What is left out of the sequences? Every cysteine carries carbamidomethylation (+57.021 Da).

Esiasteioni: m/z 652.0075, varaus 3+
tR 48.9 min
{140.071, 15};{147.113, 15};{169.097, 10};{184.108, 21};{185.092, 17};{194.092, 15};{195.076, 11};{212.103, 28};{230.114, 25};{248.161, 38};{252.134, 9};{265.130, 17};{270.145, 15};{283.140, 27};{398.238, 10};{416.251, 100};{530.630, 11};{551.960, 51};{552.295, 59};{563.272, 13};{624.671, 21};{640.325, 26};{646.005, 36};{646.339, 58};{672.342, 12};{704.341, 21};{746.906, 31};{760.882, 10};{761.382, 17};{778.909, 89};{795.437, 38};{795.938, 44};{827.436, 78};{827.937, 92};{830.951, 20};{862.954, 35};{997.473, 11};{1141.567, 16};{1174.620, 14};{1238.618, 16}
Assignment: QTAPPVRPM[Oxidation]TSDQLPATK
Conf.: probable
Monoisotopic mass: 1952.9990 Da
Precursor error: +0.9 ppm
Explained intensity: 80%
Protein: Conserved protein (Rv2237A, I6XDU8)
Peak assignments:
416.251	y4
827.937	y15 2+ 13C
778.909	y14 2+
827.436	y15 2+
552.295	y15 3+ 13C
646.339	prec-NH3 3+
551.960	y15 3+
795.938	y15-CH4SO 2+ 13C
248.161	y2
795.437	y15-CH4SO 2+
646.005	prec-H2O 3+
862.954	y16 2+
746.906	y14-CH4SO 2+
212.103	b2-H2O
283.140	b3-H2O
230.114	b2
704.341	b13-H2O 2+
830.951	y16-CH4SO 2+
761.382	b14-H2O 2+ 13C
270.145	TAP internal
147.113	y1
169.097	AP internal
760.882	b14-H2O 2+
398.238	y4-H2O
252.134	TAP-H2O internal

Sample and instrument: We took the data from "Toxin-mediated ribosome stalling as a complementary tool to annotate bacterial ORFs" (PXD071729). Organism of origin: Mycobacterium tuberculosis H37Rv. Enzyme used for proteolysis: trypsin. Data were collected on Orbitrap Eclipse.